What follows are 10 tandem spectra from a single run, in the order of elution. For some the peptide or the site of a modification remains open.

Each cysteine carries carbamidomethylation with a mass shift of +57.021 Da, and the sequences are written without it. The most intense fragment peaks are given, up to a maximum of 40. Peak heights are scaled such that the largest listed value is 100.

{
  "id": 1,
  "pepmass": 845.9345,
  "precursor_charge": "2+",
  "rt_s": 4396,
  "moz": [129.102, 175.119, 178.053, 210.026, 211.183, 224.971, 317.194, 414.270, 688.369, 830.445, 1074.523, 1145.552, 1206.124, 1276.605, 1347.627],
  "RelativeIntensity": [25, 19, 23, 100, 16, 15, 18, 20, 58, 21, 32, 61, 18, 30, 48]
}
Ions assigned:
mz,ion
175.12,y1 +R
317.19,y3 +AA
688.37,y7
830.45,y9 +AA
1074.52,y11 +ED
1145.55,y12 +A
1347.63,y14 +AM
414.27,b4
Peptide matches:
- TKLAMAEDAAAKGDAAR at M+1: confident, 98%
Calculated monoisotopic mass: 1688.8516 Da
Intensity explained: 55%
Backbone bonds with an ion: 8 of 16
Order not fixed by the main ion series: T1-L3, E7-D8, A11-D14

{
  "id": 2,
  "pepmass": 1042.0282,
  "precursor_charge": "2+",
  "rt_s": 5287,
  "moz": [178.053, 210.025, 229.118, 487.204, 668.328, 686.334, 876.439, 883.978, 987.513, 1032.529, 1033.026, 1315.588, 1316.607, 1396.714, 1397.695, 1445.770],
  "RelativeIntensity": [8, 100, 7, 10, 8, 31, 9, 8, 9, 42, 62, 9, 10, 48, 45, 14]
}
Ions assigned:
mz,ion
1396.71,y12
229.12,b2 +LD
487.20,b4 +EE
686.33,b6 +KA
668.33,b6-H2O
1032.53,precursor-H2O(2+)
1033.03,precursor-NH3(2+)
Peptide matches:
- LDEEKAPETAANFKEYVK at M+1: tentative, 60%
- anything else: tentative, 40%

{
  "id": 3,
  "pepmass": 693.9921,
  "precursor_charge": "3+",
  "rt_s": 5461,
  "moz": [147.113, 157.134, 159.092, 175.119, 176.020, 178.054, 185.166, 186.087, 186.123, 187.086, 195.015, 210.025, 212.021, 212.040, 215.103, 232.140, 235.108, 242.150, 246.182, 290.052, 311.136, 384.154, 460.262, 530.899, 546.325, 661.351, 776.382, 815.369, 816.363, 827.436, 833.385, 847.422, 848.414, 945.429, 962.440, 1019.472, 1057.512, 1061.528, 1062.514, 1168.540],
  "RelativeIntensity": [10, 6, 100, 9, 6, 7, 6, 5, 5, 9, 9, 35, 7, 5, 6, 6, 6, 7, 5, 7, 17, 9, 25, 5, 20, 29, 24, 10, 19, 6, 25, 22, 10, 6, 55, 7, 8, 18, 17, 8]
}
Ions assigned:
mz,ion
147.11,y1 +K
546.33,y5
661.35,y6 +N(+0.98)
776.38,y7 +D
847.42,y8 +A
962.44,y9 +D
1061.53,y10 +V
833.39,b8
1019.47,b9 +W
945.43,y9-NH3
311.14,b3-NH3
815.37,b8-H2O
816.36,b8-NH3
186.09,internal GQ
215.10,internal VD
235.11,internal AY
159.09,W immonium
Peptide matches:
- QQAYVDGAWVDADN(+0.98)GQTIK: fairly confident, 90%
Calculated monoisotopic mass: 2078.9545 Da
Mass error: -0.0 ppm
Intensity explained: 64%
Backbone bonds with an ion: 8 of 18
Order not fixed by the main ion series: Q1-A8, G15-I18

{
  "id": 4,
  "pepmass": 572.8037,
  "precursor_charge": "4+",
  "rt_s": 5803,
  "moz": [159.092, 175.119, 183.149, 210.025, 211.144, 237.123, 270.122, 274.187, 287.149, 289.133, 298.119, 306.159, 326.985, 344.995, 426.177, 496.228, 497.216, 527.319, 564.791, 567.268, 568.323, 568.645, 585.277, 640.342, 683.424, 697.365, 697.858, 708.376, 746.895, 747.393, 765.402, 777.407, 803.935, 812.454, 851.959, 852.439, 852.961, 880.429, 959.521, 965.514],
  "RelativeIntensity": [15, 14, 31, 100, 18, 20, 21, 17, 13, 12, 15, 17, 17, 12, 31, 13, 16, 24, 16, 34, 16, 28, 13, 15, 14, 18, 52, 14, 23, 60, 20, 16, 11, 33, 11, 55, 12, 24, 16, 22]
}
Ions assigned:
mz,ion
175.12,y1 +R
274.19,y2 +V
708.38,y6
765.40,y7 +G
852.44,y8 +S
965.51,y9 +L
640.34,y12(2+) +GEK
697.37,y13(2+) +N
746.90,y14(2+) +V
851.96,y16(2+) +PI
585.28,b5
747.39,y7-H2O
298.12,b2-NH3
426.18,b3-NH3
496.23,b4-H2O
497.22,b4-NH3
567.27,b5-H2O
777.41,b7-H2O
287.15,a2
183.15,internal PI-CO
211.14,internal PI
159.09,W immonium
Peptide matches:
- QWQAAPIVNGEKLSGPAHEVR at M+1: tentative, 60%
- QWQAAPIVN(+0.98)GEKLSGPAHEVR: tentative, 40%

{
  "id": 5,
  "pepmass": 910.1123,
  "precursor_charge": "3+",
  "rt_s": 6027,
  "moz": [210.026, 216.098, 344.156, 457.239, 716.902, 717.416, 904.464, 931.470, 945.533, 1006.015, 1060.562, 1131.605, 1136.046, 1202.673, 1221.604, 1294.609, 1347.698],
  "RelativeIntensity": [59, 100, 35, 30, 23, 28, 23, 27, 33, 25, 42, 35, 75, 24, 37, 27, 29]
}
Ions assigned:
mz,ion
717.42,y8
945.53,y10 +DL
1060.56,y11 +D
1131.61,y12 +A
931.47,y20(2+)
1136.05,y23(2+) +DFF
216.10,b3 +SGA
344.16,b5 +AG
457.24,b6 +I
1294.61,b13
Peptide matches:
- SGAAGIDFFKQGDSGSAADDLSKGGAAVK at M+1: fairly confident, 90%
Calculated monoisotopic mass: 2726.3148 Da
Intensity explained: 66%
Backbone bonds with an ion: 9 of 28
Order not fixed by the main ion series: S1-A3, A4-G5, D7-F9, K10-D13, S14-A17, D20-L21, S22-K29

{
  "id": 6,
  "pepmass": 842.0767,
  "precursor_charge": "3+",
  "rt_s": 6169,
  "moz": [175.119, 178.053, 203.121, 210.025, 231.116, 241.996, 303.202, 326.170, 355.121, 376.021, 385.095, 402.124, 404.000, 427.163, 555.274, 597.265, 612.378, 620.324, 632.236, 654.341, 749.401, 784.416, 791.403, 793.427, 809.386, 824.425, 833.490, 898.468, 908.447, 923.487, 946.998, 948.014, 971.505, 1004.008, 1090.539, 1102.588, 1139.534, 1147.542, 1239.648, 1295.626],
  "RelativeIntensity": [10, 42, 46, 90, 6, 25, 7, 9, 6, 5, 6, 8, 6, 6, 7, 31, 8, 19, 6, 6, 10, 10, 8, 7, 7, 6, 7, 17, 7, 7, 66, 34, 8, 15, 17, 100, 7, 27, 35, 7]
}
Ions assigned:
mz,ion
175.12,y1 +R
612.38,y5
1102.59,y9
1239.65,y10 +H
620.32,y10(2+)
784.42,y14(2+)
898.47,y16(2+) +LD
947.00,y17(2+) +P
1004.01,y18(2+) +N
1147.54,y21(2+) +N(+0.98)GD
231.12,b2 +VM
632.24,b6
203.12,a2
326.17,internal PLD
402.12,internal N(+0.98)GDN
555.27,internal PLDASA
Peptide matches:
- VMN(+0.98)GDNPLDASAVHPETYPLVQR: leaning, 65%
- VMNGDN(+0.98)PLDASAVHPETYPLVQR: doubtful, 20%
- anything else: doubtful, 15%

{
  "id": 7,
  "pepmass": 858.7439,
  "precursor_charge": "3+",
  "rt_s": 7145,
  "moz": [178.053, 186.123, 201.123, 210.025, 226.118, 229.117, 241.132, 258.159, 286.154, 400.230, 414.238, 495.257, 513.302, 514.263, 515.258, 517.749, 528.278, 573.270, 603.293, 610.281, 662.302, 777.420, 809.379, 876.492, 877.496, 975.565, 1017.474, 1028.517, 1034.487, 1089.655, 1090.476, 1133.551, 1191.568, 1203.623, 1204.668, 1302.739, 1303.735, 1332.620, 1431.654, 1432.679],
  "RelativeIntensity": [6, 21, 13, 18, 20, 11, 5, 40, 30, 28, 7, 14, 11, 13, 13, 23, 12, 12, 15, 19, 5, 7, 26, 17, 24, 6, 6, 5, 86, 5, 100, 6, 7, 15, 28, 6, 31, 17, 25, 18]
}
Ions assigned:
mz,ion
495.26,y4
610.28,y5 +N(+0.98)
809.38,y7 +AQ
1034.49,y9 +PQ
517.75,y9(2+)
1133.55,y10 +V
573.27,b5
1028.52,b9
1191.57,b10 +Y
1017.47,y9-NH3
Peptide matches:
- MLDNVIDINYYSVPQAQN(+0.98)SNFK: fairly confident, 90%
Calculated monoisotopic mass: 2573.2108 Da
Mass error: -0.4 ppm
Intensity explained: 26%
Backbone bonds with an ion: 8 of 21
Order not fixed by the main ion series: M1-V5, I6-N9, Y11-S12, P14-Q15, A16-Q17, S19-K22

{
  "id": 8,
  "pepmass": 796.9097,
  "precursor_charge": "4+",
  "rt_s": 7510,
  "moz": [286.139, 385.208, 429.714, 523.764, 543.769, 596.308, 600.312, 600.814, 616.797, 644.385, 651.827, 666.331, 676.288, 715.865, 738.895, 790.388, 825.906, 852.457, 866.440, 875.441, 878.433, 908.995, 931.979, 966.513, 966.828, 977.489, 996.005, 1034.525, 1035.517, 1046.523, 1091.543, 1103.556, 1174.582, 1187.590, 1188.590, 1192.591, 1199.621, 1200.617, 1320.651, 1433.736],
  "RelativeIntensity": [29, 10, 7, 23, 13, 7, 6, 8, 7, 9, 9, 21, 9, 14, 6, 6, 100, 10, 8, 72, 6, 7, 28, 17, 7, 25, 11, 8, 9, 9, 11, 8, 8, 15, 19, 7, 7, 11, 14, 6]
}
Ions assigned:
mz,ion
644.39,y5
1046.52,y9
523.76,y9(2+)
616.80,y11(2+) +AD
666.33,y12(2+) +V
715.87,y13(2+) +V
825.91,y15(2+) +GY
875.44,y16(2+) +V
931.98,y17(2+) +L
996.01,y18(2+) +Q
1103.56,y21(2+) +GGT
286.14,b3 +DAV
385.21,b4 +V
878.43,b9
1034.53,b11 +VG
1091.54,b12 +G
1192.59,b13 +T
1320.65,b14 +Q
1433.74,b15 +L
866.44,y16-H2O(2+)
1174.58,b13-H2O
651.83,b14-H2O(2+)
Peptide matches:
- DAVVLAHDGVGGTQLVGYVVADSAEDAERLR at M+2: confident, 99%
Calculated monoisotopic mass: 3181.6004 Da
Intensity explained: 69%
Backbone bonds with an ion: 15 of 30
Order not fixed by the main ion series: D1-V3, L5-G9, G17-Y18, A21-D22, S23-D26, A27-R31

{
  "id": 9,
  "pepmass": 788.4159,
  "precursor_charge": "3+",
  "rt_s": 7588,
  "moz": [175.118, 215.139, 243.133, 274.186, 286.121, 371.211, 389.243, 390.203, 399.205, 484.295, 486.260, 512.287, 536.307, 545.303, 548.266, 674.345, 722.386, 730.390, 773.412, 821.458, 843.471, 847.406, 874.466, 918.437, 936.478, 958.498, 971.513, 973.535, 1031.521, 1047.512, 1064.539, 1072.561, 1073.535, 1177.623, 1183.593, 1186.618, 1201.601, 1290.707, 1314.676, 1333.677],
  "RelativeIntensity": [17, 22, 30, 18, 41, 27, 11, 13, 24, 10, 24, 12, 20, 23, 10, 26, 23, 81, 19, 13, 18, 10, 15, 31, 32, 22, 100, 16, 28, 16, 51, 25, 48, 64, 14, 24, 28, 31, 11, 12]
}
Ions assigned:
mz,ion
175.12,y1 +R
545.30,y5
674.35,y6 +E
773.41,y7 +V
874.47,y8 +T
971.51,y9 +P
486.26,y9(2+)
1072.56,y10 +T
1201.60,y11 +E
1314.68,y12 +I
548.27,b5
1047.51,b10
1183.59,y11-H2O
Peptide matches:
- YGVDLPM(+15.99)AALIETPTVEGLAER at M+2: fairly confident, 90%
Calculated monoisotopic mass: 2360.1934 Da
Intensity explained: 31%
Backbone bonds with an ion: 10 of 21
Order not fixed by the main ion series: Y1-L5, P6-L10, G18-E21

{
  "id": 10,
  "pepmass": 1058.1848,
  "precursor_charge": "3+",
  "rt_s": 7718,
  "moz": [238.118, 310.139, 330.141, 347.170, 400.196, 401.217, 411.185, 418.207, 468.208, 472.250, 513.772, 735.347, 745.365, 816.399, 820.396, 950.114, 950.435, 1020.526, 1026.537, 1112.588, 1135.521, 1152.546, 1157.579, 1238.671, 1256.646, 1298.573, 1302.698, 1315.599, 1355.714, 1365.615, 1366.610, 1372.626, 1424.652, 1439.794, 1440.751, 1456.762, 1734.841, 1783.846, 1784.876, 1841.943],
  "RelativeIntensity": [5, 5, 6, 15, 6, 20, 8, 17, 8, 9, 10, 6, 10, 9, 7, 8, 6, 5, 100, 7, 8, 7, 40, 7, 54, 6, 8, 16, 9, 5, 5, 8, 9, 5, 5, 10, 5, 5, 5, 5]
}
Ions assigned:
mz,ion
401.22,y3 +PER
472.25,y4 +A
745.37,y6 +CL
816.40,y7 +A
1026.54,y9 +PL
513.77,y9(2+)
1157.58,y10 +M
1256.65,y11 +V
1355.71,y12 +V
1456.76,y13 +T
347.17,b3 +QAF
418.21,b4 +A
820.40,b8
1152.55,b11 +FNA
1315.60,b12 +Y
1372.63,b13 +G
330.14,b3-NH3
400.20,b4-H2O
950.44,b9-NH3
1135.52,b11-NH3
1298.57,b12-NH3
Peptide matches:
- QAFAPASFFNAYGP(+15.99)TETVVMPLACLAPER at M+1: confident, 99%
Calculated monoisotopic mass: 3170.5205 Da
Intensity explained: 76%
Backbone bonds with an ion: 15 of 28
Order not fixed by the main ion series: Q1-F3, P5-F8, F9-A11, P14-E16, P21-L22, C24-L25, P27-R29

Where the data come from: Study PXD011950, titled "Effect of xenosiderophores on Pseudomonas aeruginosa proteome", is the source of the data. The material is from Pseudomonas aeruginosa PAO1. Cells lysed by sonication; protein precipitated with ammonium acetate in methanol, reduced, alkylated and digested with trypsin; nanoLC-MS/MS on an EASY-nLC 1000 with a Q Exactive Plus, label-free shotgun proteomics. The digestion used trypsin.